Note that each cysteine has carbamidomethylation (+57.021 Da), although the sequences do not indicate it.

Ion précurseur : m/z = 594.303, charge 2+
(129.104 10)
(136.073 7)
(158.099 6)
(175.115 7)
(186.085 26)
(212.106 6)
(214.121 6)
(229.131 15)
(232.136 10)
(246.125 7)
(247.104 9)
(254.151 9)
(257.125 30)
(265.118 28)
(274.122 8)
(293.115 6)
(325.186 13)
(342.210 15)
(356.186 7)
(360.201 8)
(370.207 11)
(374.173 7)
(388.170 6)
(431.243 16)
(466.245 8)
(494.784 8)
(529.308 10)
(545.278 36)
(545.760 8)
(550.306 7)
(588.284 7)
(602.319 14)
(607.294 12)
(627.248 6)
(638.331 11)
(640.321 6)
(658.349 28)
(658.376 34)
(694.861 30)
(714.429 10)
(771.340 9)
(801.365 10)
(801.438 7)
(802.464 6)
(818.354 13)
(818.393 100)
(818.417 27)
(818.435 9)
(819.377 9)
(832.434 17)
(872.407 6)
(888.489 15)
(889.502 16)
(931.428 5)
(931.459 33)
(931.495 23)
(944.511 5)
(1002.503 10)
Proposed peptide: GGAALCLNAQGR, probability 0.99
Modifications: only the fixed ones; Monoisotopic mass: 1186.5877 Da; Share of listed intensity explained: 40%; Bond coverage: 8 of 11; Order not fixed by the main ion series: G1-A3, Q10-G11
Matched peaks: 175.115 [y1] | 186.085 [b3] | 229.131 [a4] | 257.125 [b4] | 360.201 [y3] | 370.207 [b5] | 431.243 [y4] | 466.245 [y8++] | 545.278 [y5] | 658.376 [y6] | 801.365 [y7-NH3] | 818.393 [y7] | 931.495 [y8] | 1002.503 [y9]

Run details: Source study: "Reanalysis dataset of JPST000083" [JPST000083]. The sample was obtained from Homo sapiens. Sample conditions: strain: 414C2 induced pluripotent stem cell line; material: cells. Cleaved with trypsin. MS instrument: TripleTOF 5600.